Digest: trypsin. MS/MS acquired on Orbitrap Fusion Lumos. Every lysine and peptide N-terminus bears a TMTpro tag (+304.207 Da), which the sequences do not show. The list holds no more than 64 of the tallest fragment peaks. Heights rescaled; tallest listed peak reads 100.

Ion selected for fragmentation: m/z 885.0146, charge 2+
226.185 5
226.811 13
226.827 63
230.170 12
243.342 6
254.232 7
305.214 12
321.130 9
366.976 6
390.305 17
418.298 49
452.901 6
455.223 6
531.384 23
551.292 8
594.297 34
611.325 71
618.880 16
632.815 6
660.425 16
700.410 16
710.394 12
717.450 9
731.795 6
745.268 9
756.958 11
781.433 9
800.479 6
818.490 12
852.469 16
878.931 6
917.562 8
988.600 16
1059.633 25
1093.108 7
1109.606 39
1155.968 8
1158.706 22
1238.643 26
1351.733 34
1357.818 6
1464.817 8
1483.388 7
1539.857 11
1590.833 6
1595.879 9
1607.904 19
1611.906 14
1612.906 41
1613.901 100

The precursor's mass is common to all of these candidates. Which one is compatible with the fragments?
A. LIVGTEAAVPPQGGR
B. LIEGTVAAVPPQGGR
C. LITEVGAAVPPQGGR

Select B (LIEGTVAAVPPQGGR). Matching the b and y ions to the spectrum gives 12 for A, 16 for B and 12 for C.

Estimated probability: 99%
Annotation: 611.325 y6, 418.298 b1, 1109.606 y12, 1351.733 y14, 594.297 y6-NH3, 1238.643 y13, 1059.633 b8, 531.384 b2, 1158.706 b9, 390.305 a1, 660.425 b3, 852.469 y9, 988.600 b7, 710.394 y7, 818.490 b5, 305.214 whole tag, 717.450 b4, 781.433 y8, 917.562 b6, 800.479 b5-H2O